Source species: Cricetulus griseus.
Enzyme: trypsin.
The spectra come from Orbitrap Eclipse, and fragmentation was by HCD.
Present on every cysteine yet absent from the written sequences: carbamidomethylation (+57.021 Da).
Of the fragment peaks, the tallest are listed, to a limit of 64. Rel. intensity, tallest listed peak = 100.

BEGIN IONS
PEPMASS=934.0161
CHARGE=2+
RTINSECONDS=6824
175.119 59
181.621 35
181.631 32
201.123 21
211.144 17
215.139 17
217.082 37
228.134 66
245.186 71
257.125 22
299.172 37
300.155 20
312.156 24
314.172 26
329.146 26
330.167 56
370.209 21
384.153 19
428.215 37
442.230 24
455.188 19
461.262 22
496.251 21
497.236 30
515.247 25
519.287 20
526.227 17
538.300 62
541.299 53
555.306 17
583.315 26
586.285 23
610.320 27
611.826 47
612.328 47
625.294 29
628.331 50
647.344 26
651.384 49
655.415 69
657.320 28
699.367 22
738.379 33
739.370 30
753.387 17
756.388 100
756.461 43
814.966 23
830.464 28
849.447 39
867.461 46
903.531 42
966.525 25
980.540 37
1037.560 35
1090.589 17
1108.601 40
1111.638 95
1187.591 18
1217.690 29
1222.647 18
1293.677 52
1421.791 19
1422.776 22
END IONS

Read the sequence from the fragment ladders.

The precursor's neutral mass is 1866.018 Da, given m/z 934.0161 and charge 2+.

y series | from C-terminus | start H2O + H+ (19.018):
y2 245.186: +226.168 = a mass that would fit L/I + L/I
y4 461.262: +216.076 = a mass that would fit D + T, or E + S
y ion 830.464: +369.202 = a stretch of undetermined residues
y ion 1111.638: +281.174 = a stretch of undetermined residues
Gap from the last y ion to MH+: 755.39 = a stretch of undetermined residues

b ladder as read from the N-terminus, with a proton (1.007) as the base:
b2 228.134: +227.127 = a mass that would fit A + R, or L/I + N, or Q + V
b3 299.172: +71.038 = A
b4 428.215: +129.043 = E
b5 541.299: +113.084 = L/I
b6 628.331: +87.032 = S
b7 756.388: +128.057 = Q
b9 966.525: +210.137 = a mass that would fit L/I + P
b10 1037.560: +71.035 = A
b11 1108.601: +71.041 = A
b ion 1222.647: +114.046 = a mass that would fit N, or G + G
b ion 1293.677: +71.030 = A

Given the precursor mass, the b ion at 1293.677 and the y ion at 461.262 break bonds that are 113.09 apart: L/I

Putting the steps together: (227.127 Da)AELSQ(210.137 Da)AA(114.046 Da)AL(216.076 Da)(226.168 Da). This is not a full sequence. Leu and Ile weigh the same, so both are written L.

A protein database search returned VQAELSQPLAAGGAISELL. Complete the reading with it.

The gap of 227.127 is VQ, calculated 227.127.
The gap of 210.137 is PL, calculated 210.137.
The gap of 114.046 is GG, calculated 114.043.
The gap of 216.076 is SE, calculated 216.075.
The gap of 226.168 is LL, calculated 226.168.
Calculated mass 1866.010 Da; observed 1866.018 Da.

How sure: 0.99
Fragment annotation: 756.388 b7, 1111.638 y12, 245.186 y2, 228.134 b2, 330.167 internal-ELS, 541.299 b5, 1293.677 b14, 628.331 b6, 1108.601 b11, 299.172 b3, 428.215 b4, 1037.560 b10, 738.379 b7-H2O, 739.370 b7-NH3, 830.464 y9, 610.320 b6-H2O, 314.172 internal-AEL, 329.146 internal-QAE, 966.525 b9, 312.156 internal-ELS-H2O, 442.230 internal-QAEL, 257.125 internal-AAGG, 461.262 y4, 1422.776 y15-NH3, 1421.791 y15-H2O, 1222.647 b13, 1090.589 b11-H2O